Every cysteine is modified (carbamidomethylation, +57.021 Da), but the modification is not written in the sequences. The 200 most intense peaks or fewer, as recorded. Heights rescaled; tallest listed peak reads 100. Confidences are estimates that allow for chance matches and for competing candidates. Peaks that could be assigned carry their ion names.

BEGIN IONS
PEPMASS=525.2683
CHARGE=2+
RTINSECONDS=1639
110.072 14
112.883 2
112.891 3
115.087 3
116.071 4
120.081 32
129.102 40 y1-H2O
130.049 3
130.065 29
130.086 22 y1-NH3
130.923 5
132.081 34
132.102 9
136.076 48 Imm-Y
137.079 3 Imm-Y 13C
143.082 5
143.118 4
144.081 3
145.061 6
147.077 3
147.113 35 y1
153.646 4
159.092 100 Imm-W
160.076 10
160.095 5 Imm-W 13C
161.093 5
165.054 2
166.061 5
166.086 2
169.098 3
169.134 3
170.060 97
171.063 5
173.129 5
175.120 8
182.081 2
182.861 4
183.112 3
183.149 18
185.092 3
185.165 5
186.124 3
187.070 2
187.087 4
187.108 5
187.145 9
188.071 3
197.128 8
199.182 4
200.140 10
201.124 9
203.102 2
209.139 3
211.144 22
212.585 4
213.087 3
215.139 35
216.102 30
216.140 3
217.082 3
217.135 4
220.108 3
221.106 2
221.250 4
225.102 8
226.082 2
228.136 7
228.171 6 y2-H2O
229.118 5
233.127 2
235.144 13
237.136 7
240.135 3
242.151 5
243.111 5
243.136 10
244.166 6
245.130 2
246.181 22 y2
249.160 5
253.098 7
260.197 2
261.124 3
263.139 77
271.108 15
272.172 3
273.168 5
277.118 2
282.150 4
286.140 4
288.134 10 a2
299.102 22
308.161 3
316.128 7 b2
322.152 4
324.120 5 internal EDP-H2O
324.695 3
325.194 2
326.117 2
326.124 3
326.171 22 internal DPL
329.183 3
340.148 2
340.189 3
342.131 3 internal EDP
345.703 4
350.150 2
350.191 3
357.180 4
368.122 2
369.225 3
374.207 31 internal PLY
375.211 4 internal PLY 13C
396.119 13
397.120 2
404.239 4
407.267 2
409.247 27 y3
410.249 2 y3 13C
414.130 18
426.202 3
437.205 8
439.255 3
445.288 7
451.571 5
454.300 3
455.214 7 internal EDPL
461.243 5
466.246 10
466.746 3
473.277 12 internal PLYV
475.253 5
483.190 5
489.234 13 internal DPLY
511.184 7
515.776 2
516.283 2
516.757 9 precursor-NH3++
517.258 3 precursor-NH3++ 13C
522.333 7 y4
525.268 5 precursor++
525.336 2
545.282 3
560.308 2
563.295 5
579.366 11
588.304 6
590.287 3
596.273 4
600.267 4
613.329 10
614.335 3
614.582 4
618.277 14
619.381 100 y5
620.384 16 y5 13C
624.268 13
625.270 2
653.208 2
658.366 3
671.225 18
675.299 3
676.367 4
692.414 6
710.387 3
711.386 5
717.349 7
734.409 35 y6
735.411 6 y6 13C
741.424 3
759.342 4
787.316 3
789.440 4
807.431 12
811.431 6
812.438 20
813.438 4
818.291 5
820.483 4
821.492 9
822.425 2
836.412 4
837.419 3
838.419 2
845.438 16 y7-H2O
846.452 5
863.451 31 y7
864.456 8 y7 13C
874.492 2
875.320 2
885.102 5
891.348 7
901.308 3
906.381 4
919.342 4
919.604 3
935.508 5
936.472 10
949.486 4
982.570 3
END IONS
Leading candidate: WEDPLYVK (confidence 0.99)
Mods: none; Elemental formula: C51H72N10O14; Calculated mass: 1048.5229 Da; Error: -0.9 ppm; Share of listed intensity explained: 36%; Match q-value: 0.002; Order not shown by the fragments: none

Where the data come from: The material is from Saccharomyces cerevisiae. Recorded for this sample: material: affinity-purified protein complexes from cell lysate; medium: YPD rich medium; time: grown to OD600 1.0; extract: anti-FLAG or IgG bead affinity purification, on-bead trypsin digest. enzyme=trypsin. Setup: Q Exactive HF, HCD.